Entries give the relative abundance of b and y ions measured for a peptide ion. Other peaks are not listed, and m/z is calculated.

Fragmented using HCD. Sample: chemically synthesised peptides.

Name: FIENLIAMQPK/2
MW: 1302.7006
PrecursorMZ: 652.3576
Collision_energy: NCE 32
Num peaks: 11
147.113 27 y1
244.166 90 y2
261.160 68 b2
390.202 12 b3
503.265 30 y4
504.245 20 b4
574.302 84 y5
687.386 89 y6
800.470 25 y7
914.513 42 y8
1043.555 100 y9

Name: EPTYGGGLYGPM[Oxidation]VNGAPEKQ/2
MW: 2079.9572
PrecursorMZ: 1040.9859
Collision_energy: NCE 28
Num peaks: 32
147.076 4 y1
227.103 23 b2
275.171 33 y2
328.150 7 b3
404.214 5 y3
491.214 5 b4
501.267 100 y4
548.235 4 b5
572.304 8 y5
605.257 3 b6
629.325 20 y6
653.808 3 y12++
662.278 5 b7
743.368 25 y7
775.362 9 b8
842.437 6 y8
877.414 3 y17++
938.425 7 b9
976.465 2 y19++
989.472 2 y9
995.447 4 b10
1086.525 15 y10
1143.546 39 y11
1239.535 1 b12
1306.610 23 y12
1338.604 1 b13
1419.694 5 y13
1476.715 5 y14
1533.737 5 y15
1580.705 2 b16
1590.758 11 y16
1753.821 2 y17

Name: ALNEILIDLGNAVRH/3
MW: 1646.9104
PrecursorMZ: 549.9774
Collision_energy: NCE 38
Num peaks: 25
156.077 30 y1
185.128 49 b2
241.645 2 y4++
298.667 3 y5++
299.171 21 b3
312.178 18 y2
327.178 6 y6++
383.720 16 y7++
411.246 19 y3
428.214 19 b4
441.233 15 y8++
482.283 20 y4
497.775 19 y9++
541.298 7 b5
554.317 17 y10++
596.326 24 y5
610.859 5 y11++
653.348 92 y6
675.380 1 y12++
732.402 2 y13++
766.432 60 y7
881.459 100 y8
994.543 51 y9
1107.627 40 y10
1220.711 8 y11

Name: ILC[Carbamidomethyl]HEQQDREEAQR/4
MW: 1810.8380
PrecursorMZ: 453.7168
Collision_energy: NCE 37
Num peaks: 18
175.119 26 y1
227.175 3 b2
303.178 4 y2
374.215 16 y3
387.187 3 y9+++
394.704 28 y6++
452.218 6 y7++
475.887 53 y11+++
503.257 11 y4
516.247 12 y8++
529.231 22 y12+++
566.925 4 y13+++
580.276 41 y9++
632.300 11 y5
644.797 100 y10++
713.327 64 y11++
788.401 3 y6
793.342 20 y12++